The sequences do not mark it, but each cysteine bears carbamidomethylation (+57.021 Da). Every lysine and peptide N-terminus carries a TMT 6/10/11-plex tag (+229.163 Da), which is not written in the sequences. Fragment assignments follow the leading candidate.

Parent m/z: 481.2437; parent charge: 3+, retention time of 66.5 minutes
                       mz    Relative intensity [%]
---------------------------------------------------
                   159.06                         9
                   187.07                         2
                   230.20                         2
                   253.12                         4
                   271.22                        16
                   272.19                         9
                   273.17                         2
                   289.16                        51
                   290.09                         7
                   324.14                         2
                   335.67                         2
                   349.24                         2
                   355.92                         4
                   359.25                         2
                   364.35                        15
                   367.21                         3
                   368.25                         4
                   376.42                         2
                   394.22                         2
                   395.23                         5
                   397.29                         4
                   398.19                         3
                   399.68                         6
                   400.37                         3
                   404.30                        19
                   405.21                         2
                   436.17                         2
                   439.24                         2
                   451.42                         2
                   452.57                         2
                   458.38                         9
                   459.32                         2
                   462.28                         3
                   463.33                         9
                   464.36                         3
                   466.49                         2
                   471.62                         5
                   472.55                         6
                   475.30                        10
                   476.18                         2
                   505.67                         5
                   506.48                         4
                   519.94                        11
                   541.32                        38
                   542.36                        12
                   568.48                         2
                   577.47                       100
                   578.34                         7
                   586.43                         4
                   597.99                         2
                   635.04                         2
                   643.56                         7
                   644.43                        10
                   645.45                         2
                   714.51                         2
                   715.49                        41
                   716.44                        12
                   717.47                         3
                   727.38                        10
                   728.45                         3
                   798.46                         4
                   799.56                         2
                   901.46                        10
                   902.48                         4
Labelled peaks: 159.06 = imm(W) | 271.22 = y4++ or y2-H2O | 289.16 = y2 | 359.25 = b1 | 364.35 = y5++ | 399.68 = y6++ | 404.30 = y3 | 405.21 = y3 isotope | 458.38 = b2 | 459.32 = b2 isotope | 475.30 = parent-H2O+++ | 519.94 = b6++ | 541.32 = y4 | 577.47 = b7++ | 644.43 = b3 | 645.45 = b3 isotope | 715.49 = b4 | 716.44 = b4 isotope | 727.38 = y5 | 728.45 = y5 isotope | 798.46 = y6 | 799.56 = y6 isotope | 901.46 = b5 | 902.48 = b5 isotope
Best hit: EVWAWHDNR (confidence 0.99)
PTMs: only the fixed ones
Monoisotopic mass: 1440.7101 Da
Intensity explained: 72%
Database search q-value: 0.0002
Protein: Uncharacterized protein (Synpcc7942_1039, Q31PF0)
Position in protein: 79-87
Precursor neutral mass: 1440.709 Da
Stretches of unproven order: N8-R9

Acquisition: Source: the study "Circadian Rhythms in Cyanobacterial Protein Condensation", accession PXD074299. The sample under study is from Synechococcus elongatus PCC 7942 = FACHB-805. Sample details: strain: PCC 7942; time: dawn; extract: soluble supernatant fraction. Proteins were subjected to digestion with trypsin. Instrument and fragmentation method: Orbitrap Fusion Lumos, CID. Fragment m/z values are accurate only to about 0.5.